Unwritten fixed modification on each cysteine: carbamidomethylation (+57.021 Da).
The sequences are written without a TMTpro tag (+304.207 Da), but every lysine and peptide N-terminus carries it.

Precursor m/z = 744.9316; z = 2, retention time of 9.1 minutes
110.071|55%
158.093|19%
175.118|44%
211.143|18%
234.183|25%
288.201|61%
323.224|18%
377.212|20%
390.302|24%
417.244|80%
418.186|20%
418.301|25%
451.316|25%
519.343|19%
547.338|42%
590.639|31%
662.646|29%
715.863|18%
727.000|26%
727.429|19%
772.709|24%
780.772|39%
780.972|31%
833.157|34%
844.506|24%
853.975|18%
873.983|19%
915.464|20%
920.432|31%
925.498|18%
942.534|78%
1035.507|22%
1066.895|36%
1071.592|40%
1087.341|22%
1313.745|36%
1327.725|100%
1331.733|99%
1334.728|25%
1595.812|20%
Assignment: LEPTVIDEIR (0.99)
PTMs: only the fixed ones; Molecular formula: C60[13C]7H114N14[15N]2O21; Precursor error: -2.2 ppm; Protein: Tubulin alpha-4A chain (TUBA4A, P68366); Position in protein: 70-79; Organism: Homo sapiens; Neutral mass: 1487.849 Da; Termini: one end was not made by the enzyme; Order not fixed by the main ion series: P3-V5, I6-D7
Peak assignments: 175.118 (y1) | 288.201 (y2) | 417.244 (y3) | 942.534 (y8) | 418.301 (b1) | 547.338 (b2) | 844.506 (b5) | 158.093 (y1-NH3) | 925.498 (y8-NH3) | 727.429 (b4-H2O) | 390.302 (a1) | 519.343 (a2)

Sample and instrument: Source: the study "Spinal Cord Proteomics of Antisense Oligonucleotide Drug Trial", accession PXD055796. Material from Homo sapiens was analysed. Sample details: run type: fraction series; material: spinal cord tissue; extract: high-pH reversed-phase peptide fraction; fraction: 57. Protease for the digest: trypsin. Spectra from Orbitrap Astral, fragmentation method HCD.